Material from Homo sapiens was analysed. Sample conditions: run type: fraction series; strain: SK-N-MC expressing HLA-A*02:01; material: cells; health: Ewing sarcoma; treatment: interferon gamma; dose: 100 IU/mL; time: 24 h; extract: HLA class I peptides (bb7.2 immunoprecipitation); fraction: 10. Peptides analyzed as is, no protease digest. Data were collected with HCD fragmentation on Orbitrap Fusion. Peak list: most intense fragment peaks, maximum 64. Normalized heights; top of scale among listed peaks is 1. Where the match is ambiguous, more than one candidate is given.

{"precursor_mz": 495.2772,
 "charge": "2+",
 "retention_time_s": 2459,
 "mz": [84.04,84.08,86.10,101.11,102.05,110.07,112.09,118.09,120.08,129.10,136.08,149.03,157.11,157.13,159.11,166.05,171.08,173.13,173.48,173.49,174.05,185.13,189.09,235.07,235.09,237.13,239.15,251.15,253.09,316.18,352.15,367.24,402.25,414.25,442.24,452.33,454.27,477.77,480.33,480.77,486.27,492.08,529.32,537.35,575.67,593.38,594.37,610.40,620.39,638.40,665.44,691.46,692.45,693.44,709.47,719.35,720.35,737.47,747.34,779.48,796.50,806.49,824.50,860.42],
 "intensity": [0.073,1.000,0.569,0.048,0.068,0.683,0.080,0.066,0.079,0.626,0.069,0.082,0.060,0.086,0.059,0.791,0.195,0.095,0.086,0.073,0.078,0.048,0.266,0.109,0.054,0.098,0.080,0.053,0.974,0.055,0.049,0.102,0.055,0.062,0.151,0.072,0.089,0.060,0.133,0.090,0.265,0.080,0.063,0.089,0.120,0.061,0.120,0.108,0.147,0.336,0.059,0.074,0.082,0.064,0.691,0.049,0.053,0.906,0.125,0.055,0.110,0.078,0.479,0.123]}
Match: RPIIGTVSM[+15.9949]
ID confidence: very strong, 99%
Molecular formula: C42H76N12O13S; Mass error: +2.3 ppm; Intensity explained: 55%; Bonds covered: 6 of 8; Protein: Nuclear receptor subfamily 0 group B member 1 (NR0B1, P51843); Location: 450-458; Protein's organism: Homo sapiens; Order taken from the database: R1-I3
Assigned peaks: y2 = 253.09, b7 = 737.47, y1 = 166.05, a7 = 709.47, immonium L/I = 86.10, b8 = 824.50, b6 = 638.40, y2-CH4SO = 189.09, precursor-H2O^2+ = 486.27, b6-H2O = 620.39, b4 = 480.33, a8 = 796.50, y2-H2O = 235.07, a6 = 610.40, b3 = 367.24, b2-NH3 = 237.13, b5 = 537.35, immonium R-NH3 = 112.09, b8-H2O = 806.49, a4 = 452.33, y1-CH4SO = 102.05, y3 = 352.15